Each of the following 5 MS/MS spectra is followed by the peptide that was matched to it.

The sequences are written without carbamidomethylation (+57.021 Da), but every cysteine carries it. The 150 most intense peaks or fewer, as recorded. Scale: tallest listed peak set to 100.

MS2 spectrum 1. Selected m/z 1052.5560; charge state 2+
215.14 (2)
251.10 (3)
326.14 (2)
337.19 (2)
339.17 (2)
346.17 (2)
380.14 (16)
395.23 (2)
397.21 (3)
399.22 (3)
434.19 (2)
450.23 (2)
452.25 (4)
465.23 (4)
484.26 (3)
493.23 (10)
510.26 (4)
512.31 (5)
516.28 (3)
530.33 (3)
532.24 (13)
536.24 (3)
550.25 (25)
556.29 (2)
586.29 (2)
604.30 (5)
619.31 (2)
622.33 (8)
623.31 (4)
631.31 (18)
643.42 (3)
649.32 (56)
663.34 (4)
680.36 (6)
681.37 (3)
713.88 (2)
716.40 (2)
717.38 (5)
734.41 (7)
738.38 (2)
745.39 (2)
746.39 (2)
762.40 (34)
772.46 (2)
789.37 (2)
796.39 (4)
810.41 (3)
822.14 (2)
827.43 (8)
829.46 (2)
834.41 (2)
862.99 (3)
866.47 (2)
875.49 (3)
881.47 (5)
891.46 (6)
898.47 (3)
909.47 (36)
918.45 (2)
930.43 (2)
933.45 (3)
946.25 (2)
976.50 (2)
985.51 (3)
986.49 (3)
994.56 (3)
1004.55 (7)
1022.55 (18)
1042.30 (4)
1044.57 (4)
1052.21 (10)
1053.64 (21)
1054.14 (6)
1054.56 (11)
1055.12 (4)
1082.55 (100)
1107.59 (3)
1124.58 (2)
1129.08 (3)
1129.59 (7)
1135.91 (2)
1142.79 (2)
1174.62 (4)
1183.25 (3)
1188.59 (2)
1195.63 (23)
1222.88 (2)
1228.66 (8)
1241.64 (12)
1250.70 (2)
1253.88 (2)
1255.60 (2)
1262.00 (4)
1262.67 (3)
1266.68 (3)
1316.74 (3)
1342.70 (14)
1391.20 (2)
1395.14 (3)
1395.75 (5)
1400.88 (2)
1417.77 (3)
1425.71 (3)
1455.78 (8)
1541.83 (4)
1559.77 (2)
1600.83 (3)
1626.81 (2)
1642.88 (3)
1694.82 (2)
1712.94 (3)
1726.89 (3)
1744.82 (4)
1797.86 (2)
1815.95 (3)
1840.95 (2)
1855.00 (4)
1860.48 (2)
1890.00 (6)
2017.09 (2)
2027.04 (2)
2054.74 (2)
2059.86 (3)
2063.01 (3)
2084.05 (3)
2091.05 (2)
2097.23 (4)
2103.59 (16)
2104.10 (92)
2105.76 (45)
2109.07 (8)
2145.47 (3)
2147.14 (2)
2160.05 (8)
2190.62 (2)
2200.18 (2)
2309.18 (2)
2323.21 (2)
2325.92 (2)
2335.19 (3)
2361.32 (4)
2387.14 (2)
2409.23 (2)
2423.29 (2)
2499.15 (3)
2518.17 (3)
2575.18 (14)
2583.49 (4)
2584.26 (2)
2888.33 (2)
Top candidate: SYELGVLFLPSAFGLDTFK - firm, 99%
Modified residues: none
Calculated monoisotopic mass: 2103.0928 Da
Bonds covered: 14 of 18
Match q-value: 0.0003
Measured neutral mass: 2103.097 Da
Interpreted peaks:
ion	m/z
b2+	251.10
b3+	380.14
y3+	395.23
internal ELGV	399.22
a4+	465.23
b4+	493.23
y4+	510.26
b5-H2O+	532.24
b5+	550.25
b6-H2O+	631.31
b6+	649.32
y6-NH3+	663.34
y6+	680.36
a7+	734.41
b7+	762.40
y7-NH3+	810.41
y7+	827.43
y16++	862.99
a8+	881.47
b8-H2O+	891.46
y8+	898.47
b8+	909.47
y9+	985.51
a9+	994.56
b9-H2O+	1004.55
b9+	1022.55
y10+	1082.55
y11+	1195.63
y12+	1342.70
y13+	1455.78
prec+	2104.10

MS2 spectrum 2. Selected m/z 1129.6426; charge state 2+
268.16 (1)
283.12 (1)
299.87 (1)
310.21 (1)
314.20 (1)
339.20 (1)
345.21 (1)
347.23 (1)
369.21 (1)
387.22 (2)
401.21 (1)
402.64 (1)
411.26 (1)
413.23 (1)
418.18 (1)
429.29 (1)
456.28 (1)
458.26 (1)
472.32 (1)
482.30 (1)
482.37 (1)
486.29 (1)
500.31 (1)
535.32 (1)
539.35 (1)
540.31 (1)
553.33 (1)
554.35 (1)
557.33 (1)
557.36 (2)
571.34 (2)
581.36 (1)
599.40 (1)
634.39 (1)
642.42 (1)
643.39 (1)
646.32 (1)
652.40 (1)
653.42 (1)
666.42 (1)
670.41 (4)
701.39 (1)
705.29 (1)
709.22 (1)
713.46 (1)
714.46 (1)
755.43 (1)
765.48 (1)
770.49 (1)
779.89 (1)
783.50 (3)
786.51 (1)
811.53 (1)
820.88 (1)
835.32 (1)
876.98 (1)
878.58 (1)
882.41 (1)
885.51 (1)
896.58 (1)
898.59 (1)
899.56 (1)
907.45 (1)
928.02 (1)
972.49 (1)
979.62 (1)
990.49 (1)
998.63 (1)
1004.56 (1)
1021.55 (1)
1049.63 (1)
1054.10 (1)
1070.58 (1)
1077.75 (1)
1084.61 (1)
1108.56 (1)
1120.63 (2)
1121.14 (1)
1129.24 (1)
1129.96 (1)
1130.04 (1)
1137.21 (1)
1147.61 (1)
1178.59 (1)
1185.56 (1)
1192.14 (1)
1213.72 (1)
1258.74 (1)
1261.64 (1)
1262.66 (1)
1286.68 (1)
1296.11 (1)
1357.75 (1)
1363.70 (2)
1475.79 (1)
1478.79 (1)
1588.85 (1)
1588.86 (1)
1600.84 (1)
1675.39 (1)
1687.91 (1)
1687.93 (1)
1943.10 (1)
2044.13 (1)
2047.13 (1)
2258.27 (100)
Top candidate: TLTAIAVILTNFDDGRPLLSK - good, 90%
Modified residues: none
Calculated monoisotopic mass: 2257.2682 Da
Bonds covered: 16 of 20
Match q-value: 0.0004
Measured neutral mass: 2257.271 Da
Interpreted peaks:
ion	m/z
y3+	347.23
b4-H2O+	369.21
b4+	387.22
a5+	472.32
b5-H2O+	482.30
b5+	500.31
y5-H2O+	539.35
b6-H2O+	553.33
y5+	557.36
b6+	571.34
a7+	642.42
b7-H2O+	652.40
b7+	670.41
y6+	713.46
b8-H2O+	765.48
y7+	770.49
b8+	783.50
b9-H2O+	878.58
y8+	885.51
b9+	896.58
y17-NH3++	928.02
b10-H2O+	979.62
b19-NH3++	1004.56
prec-H2O++	1120.63
y10+	1147.61
b12+	1258.74
y11+	1261.64
y13+	1475.79
y14+	1588.86
y15+	1687.93
y18+	1943.10
y19+	2044.13
prec+	2258.27

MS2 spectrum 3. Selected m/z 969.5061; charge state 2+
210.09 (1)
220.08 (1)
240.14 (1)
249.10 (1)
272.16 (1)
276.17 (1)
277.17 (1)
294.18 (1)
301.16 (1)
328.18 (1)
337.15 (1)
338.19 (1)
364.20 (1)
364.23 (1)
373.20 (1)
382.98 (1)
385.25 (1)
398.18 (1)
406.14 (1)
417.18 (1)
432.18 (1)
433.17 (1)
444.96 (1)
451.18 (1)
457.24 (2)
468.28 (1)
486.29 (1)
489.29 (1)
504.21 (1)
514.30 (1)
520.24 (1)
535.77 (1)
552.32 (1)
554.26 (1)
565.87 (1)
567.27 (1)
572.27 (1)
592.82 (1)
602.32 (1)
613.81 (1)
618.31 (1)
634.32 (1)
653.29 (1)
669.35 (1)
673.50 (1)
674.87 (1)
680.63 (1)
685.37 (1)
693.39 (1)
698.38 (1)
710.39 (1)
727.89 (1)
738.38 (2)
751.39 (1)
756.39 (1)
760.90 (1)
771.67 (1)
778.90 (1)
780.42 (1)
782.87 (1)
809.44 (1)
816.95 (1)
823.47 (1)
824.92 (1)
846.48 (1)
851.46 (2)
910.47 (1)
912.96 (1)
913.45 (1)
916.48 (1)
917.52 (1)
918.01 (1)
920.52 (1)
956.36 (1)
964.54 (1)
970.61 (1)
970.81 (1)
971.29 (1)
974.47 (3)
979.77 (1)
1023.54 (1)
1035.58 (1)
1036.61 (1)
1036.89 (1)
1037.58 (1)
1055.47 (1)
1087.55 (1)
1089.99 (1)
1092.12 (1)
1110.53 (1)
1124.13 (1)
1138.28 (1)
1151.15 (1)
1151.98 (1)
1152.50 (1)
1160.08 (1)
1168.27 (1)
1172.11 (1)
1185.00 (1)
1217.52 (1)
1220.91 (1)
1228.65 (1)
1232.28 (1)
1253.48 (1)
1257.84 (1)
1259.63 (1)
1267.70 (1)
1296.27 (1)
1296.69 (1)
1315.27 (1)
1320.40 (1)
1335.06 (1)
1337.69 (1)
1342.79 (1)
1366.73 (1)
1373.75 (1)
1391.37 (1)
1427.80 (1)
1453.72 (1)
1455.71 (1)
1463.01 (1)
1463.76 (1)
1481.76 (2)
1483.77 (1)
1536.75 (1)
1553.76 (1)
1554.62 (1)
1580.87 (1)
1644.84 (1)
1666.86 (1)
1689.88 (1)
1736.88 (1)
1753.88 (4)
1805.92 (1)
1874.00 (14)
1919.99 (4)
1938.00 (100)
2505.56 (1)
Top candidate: IASITDHLIAM[+15.9949]LADYFK - good, 90%
Modified residues: oxidation on M11
Calculated monoisotopic mass: 1936.9968 Da
Bonds covered: 14 of 16
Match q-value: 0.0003
Measured neutral mass: 1936.998 Da
Interpreted peaks:
ion	m/z
b3+	272.16
y2-H2O+	276.17
y2+	294.18
b4+	385.25
y3+	457.24
b5-H2O+	468.28
b5+	486.29
y9-NH3++	535.77
y4-H2O+	554.26
y4+	572.27
y11++	669.35
b13-H2O++	674.87
a7+	710.39
b7+	738.38
y6+	756.39
a8+	823.47
y14-H2O++	824.92
b8+	851.46
y8-CH4SO+	910.47
y16++	912.96
b9+	964.54
y8+	974.47
y9-CH4SO+	1023.54
b10+	1035.58
y9+	1087.55
y11+	1337.69
b13+	1366.73
b14-H2O+	1463.76
b14+	1481.76
y13-NH3+	1536.75
y13+	1553.76
b15+	1644.84
y14+	1666.86
y15-CH4SO+	1689.88
y15-NH3+	1736.88
y15+	1753.88
prec+	1938.00

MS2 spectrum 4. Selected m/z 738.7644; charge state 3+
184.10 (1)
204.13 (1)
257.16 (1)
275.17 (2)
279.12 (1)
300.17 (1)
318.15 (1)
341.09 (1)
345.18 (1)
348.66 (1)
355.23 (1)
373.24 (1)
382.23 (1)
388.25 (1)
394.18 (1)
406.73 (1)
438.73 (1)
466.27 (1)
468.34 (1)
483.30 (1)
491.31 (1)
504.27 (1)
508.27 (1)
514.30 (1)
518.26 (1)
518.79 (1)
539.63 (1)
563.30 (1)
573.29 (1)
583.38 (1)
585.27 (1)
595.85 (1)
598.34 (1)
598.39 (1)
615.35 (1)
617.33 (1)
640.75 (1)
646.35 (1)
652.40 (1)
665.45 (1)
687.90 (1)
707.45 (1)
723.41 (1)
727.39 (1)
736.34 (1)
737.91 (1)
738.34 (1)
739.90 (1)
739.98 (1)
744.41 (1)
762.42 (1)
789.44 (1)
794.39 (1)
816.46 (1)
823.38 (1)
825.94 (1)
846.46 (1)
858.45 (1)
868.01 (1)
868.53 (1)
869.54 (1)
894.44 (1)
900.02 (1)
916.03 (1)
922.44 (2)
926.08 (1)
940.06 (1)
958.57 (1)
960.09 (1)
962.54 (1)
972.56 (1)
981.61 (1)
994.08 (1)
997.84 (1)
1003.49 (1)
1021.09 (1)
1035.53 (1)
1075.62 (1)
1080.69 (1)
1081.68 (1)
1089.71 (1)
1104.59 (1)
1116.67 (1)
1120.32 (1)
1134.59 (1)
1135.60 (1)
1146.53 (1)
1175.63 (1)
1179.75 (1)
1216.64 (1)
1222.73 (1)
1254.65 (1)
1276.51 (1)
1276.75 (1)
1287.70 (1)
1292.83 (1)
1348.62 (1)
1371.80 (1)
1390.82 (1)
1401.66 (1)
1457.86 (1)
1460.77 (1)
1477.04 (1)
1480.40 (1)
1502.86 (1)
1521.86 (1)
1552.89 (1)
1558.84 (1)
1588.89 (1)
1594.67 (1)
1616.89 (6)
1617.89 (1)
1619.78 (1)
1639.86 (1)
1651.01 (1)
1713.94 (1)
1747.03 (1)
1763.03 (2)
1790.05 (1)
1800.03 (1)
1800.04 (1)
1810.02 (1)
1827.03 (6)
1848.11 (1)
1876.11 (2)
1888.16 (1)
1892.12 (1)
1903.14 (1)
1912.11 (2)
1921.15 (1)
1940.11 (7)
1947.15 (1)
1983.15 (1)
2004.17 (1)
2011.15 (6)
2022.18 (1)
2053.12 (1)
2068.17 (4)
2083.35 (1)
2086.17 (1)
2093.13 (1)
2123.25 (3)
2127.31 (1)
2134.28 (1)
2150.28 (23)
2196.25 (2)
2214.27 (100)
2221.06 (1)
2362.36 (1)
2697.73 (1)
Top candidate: M[+15.9949]FLRGDSVIVVLRNPLIAGK - good, 90%
Modified residues: oxidation on M1
Calculated monoisotopic mass: 2213.2718 Da
Bonds covered: 14 of 19
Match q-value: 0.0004
Measured neutral mass: 2213.271 Da
Interpreted peaks:
ion	m/z
y2+	204.13
y3-H2O+	257.16
y3+	275.17
internal LIAG	355.23
y4+	388.25
internal VLRN	483.30
y9++	491.31
b9++	518.26
y6+	598.39
b11++	617.33
b6+	736.34
b7+	823.38
b8-CH4SO+	858.45
y8+	868.53
a8+	894.44
b8+	922.44
y9+	981.61
b9+	1035.53
y10+	1080.69
y10+ isotope	1081.68
b10+	1134.59
b10+ isotope	1135.60
y11+	1179.75
b11-NH3+	1216.64
y12+	1292.83
b13+	1502.86
b14-CH4SO+	1552.89
a14+	1588.89
b14+	1616.89
b14+ isotope	1617.89
b15+	1713.94
b16-CH4SO+	1763.03
y17-NH3+	1790.05
b16+	1827.03
b17-CH4SO+	1876.11
y18-NH3+	1903.14
a17+	1912.11
b17+	1940.11
b18-CH4SO+	1947.15
a18+	1983.15
b19-CH4SO+	2004.17
b18+	2011.15
b19+	2068.17
prec+	2214.27

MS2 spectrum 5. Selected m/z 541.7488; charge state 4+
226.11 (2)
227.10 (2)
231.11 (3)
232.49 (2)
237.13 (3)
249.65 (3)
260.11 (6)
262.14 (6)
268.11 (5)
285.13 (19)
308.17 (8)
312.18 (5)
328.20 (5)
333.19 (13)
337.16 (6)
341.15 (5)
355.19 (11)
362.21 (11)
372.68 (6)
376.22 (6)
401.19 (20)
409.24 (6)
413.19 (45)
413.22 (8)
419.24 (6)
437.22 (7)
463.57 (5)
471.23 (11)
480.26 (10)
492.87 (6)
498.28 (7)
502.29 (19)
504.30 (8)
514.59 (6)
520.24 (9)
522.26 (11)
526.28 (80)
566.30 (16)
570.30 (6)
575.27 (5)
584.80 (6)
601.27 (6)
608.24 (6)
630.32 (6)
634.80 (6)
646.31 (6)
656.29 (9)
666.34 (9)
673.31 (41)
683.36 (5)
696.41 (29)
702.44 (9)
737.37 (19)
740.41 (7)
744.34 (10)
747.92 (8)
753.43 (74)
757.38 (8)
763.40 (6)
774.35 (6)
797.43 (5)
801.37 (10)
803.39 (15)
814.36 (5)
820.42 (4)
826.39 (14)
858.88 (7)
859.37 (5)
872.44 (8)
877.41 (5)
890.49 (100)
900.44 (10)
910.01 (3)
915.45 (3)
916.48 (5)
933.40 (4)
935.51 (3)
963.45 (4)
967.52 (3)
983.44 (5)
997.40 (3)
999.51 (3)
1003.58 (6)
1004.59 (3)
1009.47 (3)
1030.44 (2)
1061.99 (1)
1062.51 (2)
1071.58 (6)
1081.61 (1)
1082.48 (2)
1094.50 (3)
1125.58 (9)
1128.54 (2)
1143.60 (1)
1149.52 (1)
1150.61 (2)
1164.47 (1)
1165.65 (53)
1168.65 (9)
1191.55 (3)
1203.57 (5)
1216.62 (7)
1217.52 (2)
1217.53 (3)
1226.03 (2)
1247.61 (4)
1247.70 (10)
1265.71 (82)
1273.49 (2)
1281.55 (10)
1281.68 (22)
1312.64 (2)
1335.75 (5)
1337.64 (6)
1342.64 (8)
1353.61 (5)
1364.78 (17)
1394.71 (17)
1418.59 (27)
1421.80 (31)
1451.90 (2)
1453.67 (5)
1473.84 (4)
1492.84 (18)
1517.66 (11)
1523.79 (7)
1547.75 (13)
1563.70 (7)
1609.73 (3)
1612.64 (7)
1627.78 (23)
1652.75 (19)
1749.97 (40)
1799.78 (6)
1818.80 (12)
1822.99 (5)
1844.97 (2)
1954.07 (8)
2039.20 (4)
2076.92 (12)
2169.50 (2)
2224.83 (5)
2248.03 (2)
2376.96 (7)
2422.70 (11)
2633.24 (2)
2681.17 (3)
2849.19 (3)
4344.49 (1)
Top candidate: AQFTAQVHHFM[+15.9949]ELCWDK - good, 90%
Modified residues: oxidation on M11
Calculated monoisotopic mass: 2162.9666 Da
Bonds covered: 7 of 16
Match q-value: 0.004
Measured neutral mass: 2162.966 Da
Interpreted peaks:
ion	m/z
y2+	262.14
b10-H2O++	575.27
y4+	608.24
y12-H2O++	814.36
b14++	858.88
y7+	997.40
prec++	1082.48
y9-CH4SO+	1217.53
y9+	1281.55
y10+	1418.59
y11-CH4SO+	1453.67
y11+	1517.66
y13-CH4SO+	1652.75
y14-H2O+	1799.78

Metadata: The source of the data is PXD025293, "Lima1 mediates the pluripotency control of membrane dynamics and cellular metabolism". Sample: Mus musculus. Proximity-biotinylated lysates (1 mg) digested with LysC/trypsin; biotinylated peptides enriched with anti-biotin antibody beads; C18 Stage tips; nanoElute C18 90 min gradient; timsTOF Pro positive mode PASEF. The peptides result from digestion with trypsin. Acquired on timsTOF Pro. The peak lists were processed by MaxQuant, which moves fragments of known charge to their 1+ m/z.